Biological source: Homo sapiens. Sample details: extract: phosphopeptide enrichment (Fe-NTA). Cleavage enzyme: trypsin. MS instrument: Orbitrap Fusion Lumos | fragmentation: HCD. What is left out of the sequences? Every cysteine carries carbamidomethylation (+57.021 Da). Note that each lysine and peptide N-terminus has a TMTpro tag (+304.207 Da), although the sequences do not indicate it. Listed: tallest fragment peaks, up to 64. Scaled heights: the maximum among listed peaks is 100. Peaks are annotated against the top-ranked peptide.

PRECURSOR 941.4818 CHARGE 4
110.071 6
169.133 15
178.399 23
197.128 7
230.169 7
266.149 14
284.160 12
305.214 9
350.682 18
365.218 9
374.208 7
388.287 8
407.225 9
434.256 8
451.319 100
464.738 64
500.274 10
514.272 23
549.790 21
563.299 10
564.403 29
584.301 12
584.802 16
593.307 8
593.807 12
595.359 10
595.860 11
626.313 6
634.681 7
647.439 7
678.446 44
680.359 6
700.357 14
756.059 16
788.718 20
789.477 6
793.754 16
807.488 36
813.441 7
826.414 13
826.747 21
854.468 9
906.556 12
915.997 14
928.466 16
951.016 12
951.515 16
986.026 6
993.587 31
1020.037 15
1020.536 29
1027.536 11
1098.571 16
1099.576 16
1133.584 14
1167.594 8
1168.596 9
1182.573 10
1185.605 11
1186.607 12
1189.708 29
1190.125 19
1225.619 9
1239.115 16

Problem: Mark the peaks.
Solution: 451.319 y(1); 564.403 y(2); 678.446 y(3); 807.488 y(4); 906.556 y(5); 993.587 y(6); 1189.708 y(8); 595.359 y(8) 2+; 434.256 b(1); 563.299 b(2); 700.357 b(3); 350.682 b(3) 2+; 813.441 b(4); 407.225 b(4) 2+; 928.466 b(5); 464.738 b(5) 2+; 1027.536 b(6); 514.272 b(6) 2+; 1098.571 b(7); 549.790 b(7) 2+; 1185.605 b(8); 593.307 b(8) 2+; 951.016 b(12) 2+; 789.477 y(4)-H2O; 1167.594 b(8)-H2O; 584.301 b(8)-H2O 2+; 169.133 internal PV-CO; 197.128 internal PV; 266.149 internal PVS-H2O; 284.160 internal PVS; 626.313 internal PVSVEN; 110.071 immonium H; 305.214 intact tag; 584.802 b(8)-H2O 2+ M+1; 595.860 y(8) 2+ M+1; 951.515 b(12) 2+ M+1; 1099.576 b(7) M+1; 1168.596 b(8)-H2O M+1; 1186.607 b(8) M+1

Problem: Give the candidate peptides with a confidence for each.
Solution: EEHLDVASPDKAS[Phospho]S[Phospho]PELPVSVENIK
How sure: probable
Competing matches: nothing close

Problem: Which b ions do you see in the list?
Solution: b1, b2, b3, b4, b5, b6, b7, b8 and b12.

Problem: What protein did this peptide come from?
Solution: Lethal(3)malignant brain tumor-like protein 2 (L3MBTL2, Q969R5), residues 676 to 700.

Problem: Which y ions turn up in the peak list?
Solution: y1, y2, y3, y4, y5, y6 and y8.